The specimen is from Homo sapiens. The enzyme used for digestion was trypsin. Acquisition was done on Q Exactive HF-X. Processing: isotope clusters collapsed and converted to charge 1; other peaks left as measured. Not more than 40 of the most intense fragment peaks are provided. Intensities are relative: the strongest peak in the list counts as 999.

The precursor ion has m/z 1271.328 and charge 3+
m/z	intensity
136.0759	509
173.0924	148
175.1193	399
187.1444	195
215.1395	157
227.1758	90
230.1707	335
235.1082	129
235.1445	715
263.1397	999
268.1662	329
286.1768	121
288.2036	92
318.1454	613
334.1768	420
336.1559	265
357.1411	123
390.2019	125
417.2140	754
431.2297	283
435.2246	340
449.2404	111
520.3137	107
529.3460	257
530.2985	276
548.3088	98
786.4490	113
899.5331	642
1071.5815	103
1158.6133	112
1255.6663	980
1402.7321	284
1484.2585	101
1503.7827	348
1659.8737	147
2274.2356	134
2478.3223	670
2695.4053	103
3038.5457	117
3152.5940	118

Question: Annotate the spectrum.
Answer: y1 +R 175.12 | y2 +I 288.20 | y4 +QL 529.35 | y6 +QE 786.45 | y7 +I 899.53 | y9 +GD 1071.58 | y10 +S 1158.61 | y11 +P 1255.67 | y12 +F 1402.73 | y13 +T 1503.78 | y15 +GV 1659.87 | y18 +K(+229.16)EQ 2274.24 | y20 +GF 2478.32 | b2 +VY 263.14 | b3 +A 334.18 | b4 +T 435.22 | b5 +I 548.31 | b4-H2O 417.21 | b5-H2O 530.30 | a2 235.14 | a5 520.31 | internal-AT 173.09 | internal-TI-CO 187.14 | internal-TI 215.14 | internal-IL 227.18 | internal-YA 235.11 | internal-ATI-H2O 268.17 | internal-ATI 286.18 | internal-YAT-H2O 318.15 | internal-YAT 336.16 | internal-PSGD 357.14 | internal-YATI 449.24 | Y immonium 136.08 | whole tag 230.17

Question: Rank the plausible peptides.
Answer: VYATILNAGTNTDGFK(+229.16)EQGVTFPSGDIQEQLIR
How sure: 0.99

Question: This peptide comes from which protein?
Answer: Fatty acid synthase (FASN, P49327), residues 242 to 274.

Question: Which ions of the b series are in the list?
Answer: b2, b3, b4 and b5.

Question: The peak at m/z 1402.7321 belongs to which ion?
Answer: At m/z 1402.7321: y12, corresponding to the last 12 residues (FPSGDIQEQLIR), charge 1+.